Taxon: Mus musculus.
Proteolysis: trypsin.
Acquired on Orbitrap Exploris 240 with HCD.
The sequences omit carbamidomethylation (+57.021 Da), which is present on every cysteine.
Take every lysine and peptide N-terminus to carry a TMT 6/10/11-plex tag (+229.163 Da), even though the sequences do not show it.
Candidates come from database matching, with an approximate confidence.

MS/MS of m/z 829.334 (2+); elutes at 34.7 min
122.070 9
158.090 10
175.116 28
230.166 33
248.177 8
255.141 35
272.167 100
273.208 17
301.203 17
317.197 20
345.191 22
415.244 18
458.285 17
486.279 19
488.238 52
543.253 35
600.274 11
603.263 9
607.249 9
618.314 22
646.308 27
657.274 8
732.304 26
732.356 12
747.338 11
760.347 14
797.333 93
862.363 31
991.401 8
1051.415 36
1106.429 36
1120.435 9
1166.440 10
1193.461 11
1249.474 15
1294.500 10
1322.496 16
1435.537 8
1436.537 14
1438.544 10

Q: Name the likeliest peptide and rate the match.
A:
  DM(ox)DGFDEDSEPR | 99%

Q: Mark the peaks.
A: 158.09 [y1-NH3+] | 175.12 [y1+] | 230.17 [intact tag] | 255.14 [y2-NH3+] | 272.17 [y2+] | 317.20 [a1+] | 345.19 [b1+] | 488.24 [y4+] | 543.25 [b3-CH4SO+] | 600.27 [b4-CH4SO+] | 603.26 [y5+] | 607.25 [b3+] | 732.30 [y6+] | 747.34 [b5-CH4SO+] | 797.33 [precursor-CH4SO++] | 862.36 [b6-CH4SO+] | 991.40 [b7-CH4SO+] | 1051.42 [y9+] | 1106.43 [b8-CH4SO+] | 1166.44 [y10+] | 1193.46 [b9-CH4SO+] | 1249.47 [y11-CH4SO+] | 1322.50 [b10-CH4SO+]

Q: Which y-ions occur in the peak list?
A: y1, y2, y4, y5, y6, y9 and y10.

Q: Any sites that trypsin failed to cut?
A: Missed sites: 0.

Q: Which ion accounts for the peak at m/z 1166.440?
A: Peak at m/z 1166.440, assigned y10+: the last 10 residues (DGFDEDSEPR), charge 1+.

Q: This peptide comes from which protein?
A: 45 kDa calcium-binding protein (Sdf4, Q61112), residues 85 to 96.